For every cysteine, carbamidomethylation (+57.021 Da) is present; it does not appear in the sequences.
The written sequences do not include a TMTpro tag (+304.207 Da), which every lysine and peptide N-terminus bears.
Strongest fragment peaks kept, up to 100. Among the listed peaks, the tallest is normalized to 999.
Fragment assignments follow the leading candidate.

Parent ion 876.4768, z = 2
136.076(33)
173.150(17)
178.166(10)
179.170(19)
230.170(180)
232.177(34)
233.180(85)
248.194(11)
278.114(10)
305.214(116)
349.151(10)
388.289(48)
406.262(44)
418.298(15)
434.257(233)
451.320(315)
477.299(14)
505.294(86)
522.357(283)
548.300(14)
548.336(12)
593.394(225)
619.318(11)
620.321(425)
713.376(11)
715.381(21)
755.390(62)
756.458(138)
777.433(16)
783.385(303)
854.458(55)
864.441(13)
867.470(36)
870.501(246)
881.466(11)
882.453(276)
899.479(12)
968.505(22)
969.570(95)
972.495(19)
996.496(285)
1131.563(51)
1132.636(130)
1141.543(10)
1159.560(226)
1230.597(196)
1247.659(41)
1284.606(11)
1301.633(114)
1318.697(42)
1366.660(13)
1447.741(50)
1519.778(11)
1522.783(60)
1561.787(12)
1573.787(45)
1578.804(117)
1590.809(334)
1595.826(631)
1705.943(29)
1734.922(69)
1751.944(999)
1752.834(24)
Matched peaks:
451.320 y1
522.357 y2
593.394 y3
756.458 y4
870.501 y5
969.570 y6
1132.636 y7
1247.659 y8
1318.697 y9
434.257 b1
505.294 b2
620.321 b3
783.385 b4
882.453 b5
996.496 b6
1159.560 b7
1230.597 b8
1301.633 b9
864.441 b5-H2O
1141.543 b7-H2O
1284.606 b9-NH3
406.262 a1
477.299 a2
755.390 a4
854.458 a5
968.505 a6
1131.563 a7
867.470 p-H2O^2
1751.944 p
278.114 internal-NY
349.151 internal-NYA
136.076 immonium Y
305.214 cleaved tag
Assignment: EADYVNYAAK
Conf.: 0.99
PTMs: only the fixed ones; Monoisotopic mass: 1750.9387 Da; Intensity explained: 73%; From protein: Heme-binding protein 1 (HEBP1, A0A9F2KVR3)

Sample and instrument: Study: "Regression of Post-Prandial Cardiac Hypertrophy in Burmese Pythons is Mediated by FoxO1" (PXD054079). The biological material was derived from Python bivittatus. Recorded for this sample: material: heart ventricle tissue; mixed: pooled feeding timepoints (TMT multiplex). The proteins underwent trypsin digestion. Data acquired on Q Exactive HF-X. Where isotope peaks gave a fragment's charge, it was converted to its singly charged m/z.